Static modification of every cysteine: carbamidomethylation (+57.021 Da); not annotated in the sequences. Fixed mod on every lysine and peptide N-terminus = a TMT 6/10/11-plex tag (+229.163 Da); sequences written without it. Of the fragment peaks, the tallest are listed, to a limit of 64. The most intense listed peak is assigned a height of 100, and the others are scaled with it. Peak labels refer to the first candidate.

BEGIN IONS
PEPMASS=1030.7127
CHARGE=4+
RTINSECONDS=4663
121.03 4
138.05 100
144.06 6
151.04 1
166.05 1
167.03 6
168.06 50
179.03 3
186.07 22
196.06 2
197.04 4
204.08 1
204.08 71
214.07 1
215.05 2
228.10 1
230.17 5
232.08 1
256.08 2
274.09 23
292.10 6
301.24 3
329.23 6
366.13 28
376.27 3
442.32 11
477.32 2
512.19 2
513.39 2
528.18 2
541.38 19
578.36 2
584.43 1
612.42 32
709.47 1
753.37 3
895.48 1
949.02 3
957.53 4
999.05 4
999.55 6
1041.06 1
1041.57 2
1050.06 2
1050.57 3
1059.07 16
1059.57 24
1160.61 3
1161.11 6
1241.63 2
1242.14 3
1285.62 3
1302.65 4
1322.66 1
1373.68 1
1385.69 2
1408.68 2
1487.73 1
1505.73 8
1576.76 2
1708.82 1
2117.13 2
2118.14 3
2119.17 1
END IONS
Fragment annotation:
  138.05 HexNAc fragment
  144.06 HexNAc fragment
  168.06 HexNAc-2H2O
  186.07 HexNAc-H2O
  204.08 HexNAc
  230.17 tag ion
  274.09 NeuAc-H2O
  292.10 NeuAc
  301.24 a1
  329.23 b1
  366.13 HexHexNAc
  376.27 y1
  442.32 b2
  477.32 y2
  512.19 HexHexNAcFuc
  513.39 a3
  528.18 Hex2HexNAc
  541.38 b3
  578.36 y3
  584.43 a4
  612.42 b4
  709.47 b5
  957.53 Y0 2+
  1059.07 Y1 2+
  1059.57 Y1 2+ isotope
  1160.61 Y2 2+
  1161.11 Y2 2+ isotope
  1285.62 y10-NH3
  1302.65 y10
  1322.66 Y4 2+
Call: VLVAPPSEEANTTK, glycosylated (about 2206 Da of glycan, composition uncertain) (strong)

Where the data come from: Sample organism: Mus musculus. The sample: run type: fraction series; material: striatum; mixed conditions: vehicle + L-dopa and sitagliptin + L-dopa; fraction: fraction 11. Protease used: trypsin. Instrument: Orbitrap Exploris 240, HCD.